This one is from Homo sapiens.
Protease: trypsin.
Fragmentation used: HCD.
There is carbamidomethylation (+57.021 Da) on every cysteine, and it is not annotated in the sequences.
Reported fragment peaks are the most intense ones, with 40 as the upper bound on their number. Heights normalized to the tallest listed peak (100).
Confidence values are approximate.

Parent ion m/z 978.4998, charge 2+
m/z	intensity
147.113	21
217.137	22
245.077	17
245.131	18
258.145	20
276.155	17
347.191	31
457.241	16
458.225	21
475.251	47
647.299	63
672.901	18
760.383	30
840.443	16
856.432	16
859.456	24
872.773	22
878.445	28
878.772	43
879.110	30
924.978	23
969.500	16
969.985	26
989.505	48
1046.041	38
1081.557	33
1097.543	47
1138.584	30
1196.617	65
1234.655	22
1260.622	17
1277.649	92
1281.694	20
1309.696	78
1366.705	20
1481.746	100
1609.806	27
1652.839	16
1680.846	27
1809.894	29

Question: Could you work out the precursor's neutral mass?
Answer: In daltons, 1954.985, from (m/z − 1.00728) × 2.

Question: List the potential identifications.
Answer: MLYYLRQEVIGDQAEK
Estimated probability: 0.99

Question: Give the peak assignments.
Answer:
1481.746  b12
1309.696  b10
1196.617  b9
647.299  y6
475.251  y4
1097.543  b8
347.191  y3
760.383  y7
1809.894  b15
1609.806  b13
1680.846  b14
969.985  precursor-NH3++
859.456  y8
217.137  a2
458.225  y4-NH3
147.113  y1
258.145  y2-H2O
1281.694  a10
245.131  b2
276.155  y2
1652.839  a14
457.241  y4-H2O
856.432  y14++
969.500  precursor-H2O++
840.443  b6

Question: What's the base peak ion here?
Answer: The signal at m/z 1481.746 corresponds to b12, namely the first 12 residues (MLYYLRQEVIGD), charge 1+.

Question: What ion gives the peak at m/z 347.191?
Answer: The peak at m/z 347.191 is assigned to y3, which represents the last 3 residues (AEK), charge 1+.

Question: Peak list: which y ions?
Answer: y1, y2, y3, y4, y6, y7, y8 and y14.